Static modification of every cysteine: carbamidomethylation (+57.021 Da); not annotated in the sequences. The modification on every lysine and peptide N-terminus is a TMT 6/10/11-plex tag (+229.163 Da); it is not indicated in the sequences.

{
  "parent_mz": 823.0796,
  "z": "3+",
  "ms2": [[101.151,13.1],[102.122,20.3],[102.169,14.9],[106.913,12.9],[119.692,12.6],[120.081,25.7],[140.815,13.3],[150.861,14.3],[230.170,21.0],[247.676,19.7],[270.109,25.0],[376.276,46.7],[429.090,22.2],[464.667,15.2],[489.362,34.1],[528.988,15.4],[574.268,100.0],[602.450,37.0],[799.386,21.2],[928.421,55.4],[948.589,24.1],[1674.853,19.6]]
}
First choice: GDGDPQEPGDEFFNMLIK
Estimated confidence: fairly high
Mods: only the fixed ones
Formula: C104[13C]8H169N23[15N]2O35S
Backbone bonds with an ion: 6 of 17
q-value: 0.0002
Protein's organism: Rattus norvegicus
What each peak is:
imm(F): 120.081
whole tag: 230.170
int(GDP): 270.109
y1: 376.276
y2: 489.362
b4: 574.268
y3: 602.450
b6: 799.386
b7: 928.421

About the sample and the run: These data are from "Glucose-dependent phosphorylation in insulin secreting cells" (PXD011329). Species sampled: Rattus norvegicus. Peptides were produced with trypsin as the protease. Spectrometer: LTQ Orbitrap Elite.